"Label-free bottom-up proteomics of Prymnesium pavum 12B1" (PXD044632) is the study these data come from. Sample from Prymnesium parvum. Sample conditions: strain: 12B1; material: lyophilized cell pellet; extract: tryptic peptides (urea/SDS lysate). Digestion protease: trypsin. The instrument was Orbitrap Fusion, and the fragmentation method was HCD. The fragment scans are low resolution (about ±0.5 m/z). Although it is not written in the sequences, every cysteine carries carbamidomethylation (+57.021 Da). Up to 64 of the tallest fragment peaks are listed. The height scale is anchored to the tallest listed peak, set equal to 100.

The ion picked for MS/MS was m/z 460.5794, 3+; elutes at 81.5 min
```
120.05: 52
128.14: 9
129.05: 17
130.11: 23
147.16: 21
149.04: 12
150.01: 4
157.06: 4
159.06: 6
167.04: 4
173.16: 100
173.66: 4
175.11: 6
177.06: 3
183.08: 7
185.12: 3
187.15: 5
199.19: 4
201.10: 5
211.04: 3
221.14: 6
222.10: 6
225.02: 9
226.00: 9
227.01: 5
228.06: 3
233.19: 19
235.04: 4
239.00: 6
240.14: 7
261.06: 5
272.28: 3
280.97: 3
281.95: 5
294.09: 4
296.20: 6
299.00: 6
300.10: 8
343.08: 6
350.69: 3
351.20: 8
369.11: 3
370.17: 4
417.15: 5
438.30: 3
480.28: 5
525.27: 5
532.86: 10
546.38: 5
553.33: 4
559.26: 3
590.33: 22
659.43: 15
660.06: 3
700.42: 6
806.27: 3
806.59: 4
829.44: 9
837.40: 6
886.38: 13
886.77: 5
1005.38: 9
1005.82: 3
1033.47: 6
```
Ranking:
1. SIDARPIFEGFK: 0.99
Modifications: none
Molecular formula: C64H98N16O18
Share of listed intensity explained: 50%
Cleavages seen: 7 of 11
Protein match: UDP-glucose:glycoprotein glucosyltransferase (AB1Y20_009863, A0AB34K764)
Species: Prymnesium parvum
Observed mass: 1378.716 Da
Matched peaks:
120.05: immonium F
129.05: y1-H2O
130.11: y1-NH3
147.16: y1
173.16: a2
183.08: b2-H2O
201.10: b2
294.09: y2
351.20: y3
480.28: y4
525.27: b5-H2O
532.86: y9(2+)
590.33: y10(2+)
837.40: y7